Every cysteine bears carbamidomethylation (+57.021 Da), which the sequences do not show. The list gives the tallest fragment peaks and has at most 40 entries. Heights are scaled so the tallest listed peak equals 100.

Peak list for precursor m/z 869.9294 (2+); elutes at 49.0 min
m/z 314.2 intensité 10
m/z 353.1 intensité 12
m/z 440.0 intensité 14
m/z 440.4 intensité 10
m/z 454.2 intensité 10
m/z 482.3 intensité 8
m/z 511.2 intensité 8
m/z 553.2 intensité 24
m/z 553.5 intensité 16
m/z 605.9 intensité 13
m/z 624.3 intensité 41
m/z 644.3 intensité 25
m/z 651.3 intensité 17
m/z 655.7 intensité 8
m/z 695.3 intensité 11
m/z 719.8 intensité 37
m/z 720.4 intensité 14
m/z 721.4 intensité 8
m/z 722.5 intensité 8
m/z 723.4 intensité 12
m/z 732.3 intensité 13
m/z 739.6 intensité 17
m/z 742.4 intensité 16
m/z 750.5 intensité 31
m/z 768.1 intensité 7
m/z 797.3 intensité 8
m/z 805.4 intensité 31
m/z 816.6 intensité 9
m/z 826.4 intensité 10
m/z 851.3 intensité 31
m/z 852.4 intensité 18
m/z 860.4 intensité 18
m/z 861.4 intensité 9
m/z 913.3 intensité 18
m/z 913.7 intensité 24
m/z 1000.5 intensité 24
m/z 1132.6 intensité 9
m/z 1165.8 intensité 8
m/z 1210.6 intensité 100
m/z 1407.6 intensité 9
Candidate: EQEAAPLSPATPSSTPR, very likely
Chemical formula: C73H119N21O28
Calculated mass: 1737.8533 Da
Matched intensity: 40%
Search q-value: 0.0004
Taxon: Prymnesium parvum
Neutral mass: 1737.844 Da
Residues the ladder does not order: Q2-A5, P6-L7, A10-T11, P12-R17
Peaks accounted for: 440.0 is b4-H2O, 511.2 is b5-H2O, 605.9 is y12++, 644.3 is y6, 722.5 is b7-NH3, 739.6 is b7, 805.4 is y16++, 816.6 is y8, 826.4 is b8, 913.7 is y9, 1000.5 is y10, 1210.6 is y12

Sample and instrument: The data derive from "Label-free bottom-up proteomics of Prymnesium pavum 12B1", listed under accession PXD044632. The origin of the sample is Prymnesium parvum. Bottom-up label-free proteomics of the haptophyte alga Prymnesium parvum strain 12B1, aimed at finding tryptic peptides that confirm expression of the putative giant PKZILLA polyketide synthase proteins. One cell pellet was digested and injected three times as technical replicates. Recorded for this sample: strain: 12B1; material: lyophilized cell pellet; extract: tryptic peptides (urea/SDS lysate). Enzyme: trypsin. The fragmentation method was CID, and the measurements were made on Orbitrap Fusion. Fragments were measured at unit resolution, so match them within 0.5 m/z.